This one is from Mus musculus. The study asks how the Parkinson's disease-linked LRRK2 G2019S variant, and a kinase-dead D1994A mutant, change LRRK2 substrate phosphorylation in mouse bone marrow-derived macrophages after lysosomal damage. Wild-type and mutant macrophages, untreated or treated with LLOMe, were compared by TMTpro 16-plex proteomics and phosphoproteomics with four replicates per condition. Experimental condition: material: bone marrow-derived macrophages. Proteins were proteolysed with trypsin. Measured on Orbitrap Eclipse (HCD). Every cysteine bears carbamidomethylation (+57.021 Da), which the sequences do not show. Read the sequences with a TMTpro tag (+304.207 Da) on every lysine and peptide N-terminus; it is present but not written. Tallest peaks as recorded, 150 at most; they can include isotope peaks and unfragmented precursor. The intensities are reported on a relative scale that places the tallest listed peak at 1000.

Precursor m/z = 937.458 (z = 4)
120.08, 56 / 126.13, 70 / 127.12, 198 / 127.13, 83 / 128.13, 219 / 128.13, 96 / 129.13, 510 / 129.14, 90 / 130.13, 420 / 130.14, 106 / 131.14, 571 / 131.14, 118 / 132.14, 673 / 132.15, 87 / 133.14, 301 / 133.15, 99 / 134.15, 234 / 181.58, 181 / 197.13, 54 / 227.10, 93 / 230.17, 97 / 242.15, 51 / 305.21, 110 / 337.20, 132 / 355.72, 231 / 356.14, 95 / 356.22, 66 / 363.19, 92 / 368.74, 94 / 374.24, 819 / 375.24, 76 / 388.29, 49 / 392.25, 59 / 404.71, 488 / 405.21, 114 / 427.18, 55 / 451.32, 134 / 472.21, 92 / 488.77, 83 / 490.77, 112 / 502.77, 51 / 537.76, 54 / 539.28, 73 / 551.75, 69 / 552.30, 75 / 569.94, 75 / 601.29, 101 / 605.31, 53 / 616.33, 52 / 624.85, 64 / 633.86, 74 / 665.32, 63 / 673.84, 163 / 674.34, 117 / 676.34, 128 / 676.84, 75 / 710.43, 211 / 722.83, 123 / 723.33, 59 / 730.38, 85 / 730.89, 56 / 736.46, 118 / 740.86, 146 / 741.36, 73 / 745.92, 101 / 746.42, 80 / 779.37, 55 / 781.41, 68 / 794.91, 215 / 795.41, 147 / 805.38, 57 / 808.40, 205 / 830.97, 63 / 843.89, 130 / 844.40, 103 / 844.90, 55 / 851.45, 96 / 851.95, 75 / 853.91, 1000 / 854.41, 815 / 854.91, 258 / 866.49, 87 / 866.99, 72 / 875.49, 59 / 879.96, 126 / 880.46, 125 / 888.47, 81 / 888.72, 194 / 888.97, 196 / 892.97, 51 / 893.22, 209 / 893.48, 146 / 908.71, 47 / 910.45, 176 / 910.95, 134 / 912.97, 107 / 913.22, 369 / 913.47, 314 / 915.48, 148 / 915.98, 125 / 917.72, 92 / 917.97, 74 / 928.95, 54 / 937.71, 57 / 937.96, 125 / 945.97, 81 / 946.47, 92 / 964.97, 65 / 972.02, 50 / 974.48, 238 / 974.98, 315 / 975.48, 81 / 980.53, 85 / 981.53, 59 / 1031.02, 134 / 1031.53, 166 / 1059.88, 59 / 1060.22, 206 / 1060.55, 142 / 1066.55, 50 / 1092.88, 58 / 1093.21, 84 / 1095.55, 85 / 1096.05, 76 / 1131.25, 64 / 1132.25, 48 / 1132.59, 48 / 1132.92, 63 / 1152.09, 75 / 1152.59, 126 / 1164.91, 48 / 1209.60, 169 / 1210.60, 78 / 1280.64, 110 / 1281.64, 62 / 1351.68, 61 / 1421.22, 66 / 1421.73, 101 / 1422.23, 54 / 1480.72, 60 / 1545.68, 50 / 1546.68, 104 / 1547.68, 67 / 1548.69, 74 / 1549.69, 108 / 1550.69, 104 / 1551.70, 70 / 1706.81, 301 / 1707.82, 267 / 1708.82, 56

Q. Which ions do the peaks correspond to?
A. 451.32: y1 +K, 736.46: y3 +RE, 368.74: y3^2, 980.53: y5 +ED, 490.77: y5^2, 1152.59: y7 +GD, 1209.60: y8 +G, 605.31: y8^2, 1280.64: y9 +A, 1351.68: y10 +A, 676.34: y10^2, 1480.72: y11 +E, 740.86: y11^2, 805.38: y12^2 +E, 1706.81: y13 +P, 853.91: y13^2, 910.45: y14^2 +L, 945.97: y15^2 +A, 974.48: y16^2 +G, 1031.02: y17^2 +L, 1152.09: y19^2 +LE, 1421.22: y24^2, 472.21: b1 +S(+79.97), 363.19: b3^2 +PR, 551.75: b6^2 +T(+79.97)PV, 601.29: b7^2 +V, 665.32: b8^2 +Q, 722.83: b9^2 +D, 779.37: b10^2 +L, 843.89: b11^2 +E, 928.95: b13^2 +LG, 539.28: y6-18^2, 808.40: b4-98, 404.71: b4-98^2, 502.77: b6-98^2, 552.30: b7-98^2, 616.33: b8-98^2, 673.84: b9-98^2, 730.38: b10-98^2, 794.91: b11-98^2, 851.45: b12-98^2, 879.96: b13-98^2, 972.02: b15-98^2, 912.97: prec-98^4, 197.13: internal PV, 227.10: internal PE, 242.15: internal LGA, 356.14: internal PEE, 356.22: internal LEL, 427.18: internal PEEA, 305.21: intact tag, 126.13: reporter, 127.12: reporter, 127.13: reporter, 128.13: reporter, 128.13: reporter, 129.13: reporter, 129.14: reporter, 130.13: reporter, 130.14: reporter, 131.14: reporter, 131.14: reporter, 132.14: reporter, 132.15: reporter, 133.14: reporter, 133.15: reporter, 134.15: reporter, 405.21: b4-98^2 iso1, 674.34: b9-98^2 iso1, 676.84: y10^2 iso1, 723.33: b9^2 iso1, 730.89: b10-98^2 iso1, 741.36: y11^2 iso1, 795.41: b11-98^2 iso1, 844.40: b11^2 iso1, 844.90: b11^2 iso2, 851.95: b12-98^2 iso1, 854.41: y13^2 iso1, 854.91: y13^2 iso2, 880.46: b13-98^2 iso1, 910.95: y14^2 iso1, 913.22: prec-98^4 iso1, 913.47: prec-98^4 iso2, 946.47: y15^2 iso1, 974.98: y16^2 iso1, 975.48: y16^2 iso2, 981.53: y5 iso1, 1031.53: y17^2 iso1, 1210.60: y8 iso1, 1281.64: y9 iso1, 1421.73: y24^2 iso1, 1422.23: y24^2 iso2, 1707.82: y13 iso1, 1708.82: y13 iso2

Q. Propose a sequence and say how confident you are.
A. S(+79.97)PRT(+79.97)PVVQDLELGALPEEAAGGDEDREK
Confidence: secure